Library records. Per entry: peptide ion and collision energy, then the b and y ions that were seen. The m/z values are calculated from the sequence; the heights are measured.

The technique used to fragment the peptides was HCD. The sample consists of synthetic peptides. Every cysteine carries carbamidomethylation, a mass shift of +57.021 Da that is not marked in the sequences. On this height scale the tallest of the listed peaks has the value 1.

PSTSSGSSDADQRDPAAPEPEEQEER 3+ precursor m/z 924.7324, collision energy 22
175.119: 0.05 = y1
185.092: 0.22 = b2
286.140: 0.11 = b3
304.162: 0.09 = y2
373.172: 0.12 = b4
458.704: 0.05 = y7++
460.204: 0.12 = b5
571.752: 0.44 = y9++
607.270: 0.09 = y10++
638.774: 0.04 = b13++
691.315: 0.33 = y12++
696.287: 0.49 = b14++
780.332: 0.23 = b16++
806.316: 0.11 = b9
815.851: 1.00 = b17++
826.879: 0.08 = y14++
864.377: 0.05 = b18++
877.353: 0.05 = b10
890.908: 0.72 = y15++
916.401: 0.42 = y7
928.898: 0.32 = b19++
948.422: 0.06 = y16++
983.940: 0.20 = y17++
992.380: 0.29 = b11
1041.454: 0.06 = y18++
1041.946: 0.10 = b21++
1084.970: 0.11 = y19++
1128.486: 0.13 = y20++
1142.496: 0.68 = y9
1156.997: 0.28 = y21++
1200.513: 0.24 = y22++
1213.533: 0.07 = y10
1235.018: 0.04 = b24++
1244.029: 0.23 = y23++
1294.553: 0.28 = y24++
1338.069: 0.12 = y25++
1381.623: 0.19 = y12
1391.567: 0.10 = b14

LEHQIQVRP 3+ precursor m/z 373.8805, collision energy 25
116.071: 0.10 = y1
272.172: 0.18 = y2
371.240: 0.92 = y3
439.254: 0.45 = y7++
499.299: 1.00 = y4
503.775: 0.81 = y8++
508.251: 0.43 = b4
621.336: 0.18 = b5
740.441: 0.39 = y6

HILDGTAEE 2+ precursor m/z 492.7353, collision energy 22
148.060: 0.95 = y1
251.150: 0.04 = b2
277.103: 0.26 = y2
319.169: 0.03 = b6++
348.140: 0.07 = y3
354.687: 0.11 = b7++
364.234: 0.03 = b3
419.209: 0.11 = b8++
479.261: 0.04 = b4
536.283: 0.03 = b5
637.330: 0.35 = b6
708.367: 0.88 = b7
837.410: 1.00 = b8

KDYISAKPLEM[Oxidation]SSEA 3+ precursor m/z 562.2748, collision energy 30
219.098: 0.27 = y2
244.129: 0.68 = b2
306.130: 0.12 = y3
407.193: 0.49 = b3
452.250: 0.08 = b8++
504.239: 0.14 = y9++
508.792: 0.34 = b9++
520.277: 1.00 = b4
573.314: 1.00 = b10++
607.309: 0.29 = b5
646.831: 0.69 = b11++
678.346: 0.82 = b6
690.347: 0.49 = b12++
733.863: 0.39 = b13++
798.385: 0.45 = b14++
806.441: 0.41 = b7
1016.578: 0.13 = b9

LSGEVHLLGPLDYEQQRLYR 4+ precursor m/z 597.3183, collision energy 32
175.119: 0.14 = y1
201.123: 0.34 = b2
494.256: 0.07 = y11+++
578.299: 0.58 = y8++
623.315: 0.19 = b6
634.339: 0.27 = y15+++
635.812: 0.14 = y9++
667.362: 0.12 = y16+++
692.354: 0.10 = y10++
729.383: 0.34 = y18+++
736.399: 0.16 = b7
740.881: 0.34 = y11++
758.394: 0.62 = y19+++
762.391: 0.15 = b14++
769.392: 0.83 = y12++
825.934: 1.00 = y13++
826.420: 0.86 = b15++
882.476: 0.53 = y14++
890.449: 0.05 = b16++
906.504: 0.05 = b9
951.005: 0.28 = y15++

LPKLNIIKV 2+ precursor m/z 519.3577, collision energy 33
118.086: 0.06 = y1
211.144: 0.13 = b2
246.181: 0.58 = y2
339.239: 0.11 = b3
340.229: 0.03 = b6++
359.265: 0.09 = y3
414.289: 0.13 = y7++
452.323: 0.08 = b4
460.818: 0.02 = b8++
462.816: 0.89 = y8++
472.349: 0.02 = y4
566.366: 0.35 = b5
586.392: 0.09 = y5
679.450: 1.00 = b6
699.476: 0.23 = y6
792.534: 0.46 = b7
827.571: 0.29 = y7
924.624: 0.28 = y8

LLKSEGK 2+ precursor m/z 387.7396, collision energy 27
147.113: 0.72 = y1
204.134: 0.18 = y2
227.175: 0.13 = b2
331.198: 0.16 = y6++
333.177: 0.07 = y3
420.209: 0.34 = y4
548.304: 1.00 = y5
661.388: 0.44 = y6

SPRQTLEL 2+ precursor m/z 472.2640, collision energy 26
132.102: 0.75 = y1
185.092: 0.02 = b2
235.130: 0.01 = b4++
261.145: 0.19 = y2
285.653: 0.25 = b5++
341.193: 0.04 = b3
342.195: 0.24 = b6++
374.229: 0.02 = y3
406.717: 0.55 = b7++
428.748: 0.02 = y7++
469.252: 0.07 = b4
475.276: 0.01 = y4
570.299: 0.50 = b5
603.335: 0.01 = y5
683.383: 1.00 = b6
759.436: 0.02 = y6
812.426: 0.83 = b7
856.489: 0.01 = y7

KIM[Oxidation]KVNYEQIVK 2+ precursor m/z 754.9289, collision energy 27
147.113: 0.34 = y1
246.181: 0.68 = y2
389.222: 0.27 = b3
575.800: 0.53 = b9++
616.385: 0.38 = b5
632.342: 0.66 = b10++
634.339: 0.94 = y10++
681.876: 0.53 = b11++
690.881: 0.65 = y11++
893.473: 1.00 = y7
893.491: 1.00 = b7
992.541: 0.74 = y8
1120.636: 0.43 = y9
1150.593: 0.60 = b9
1263.677: 0.47 = b10
1267.672: 0.46 = y10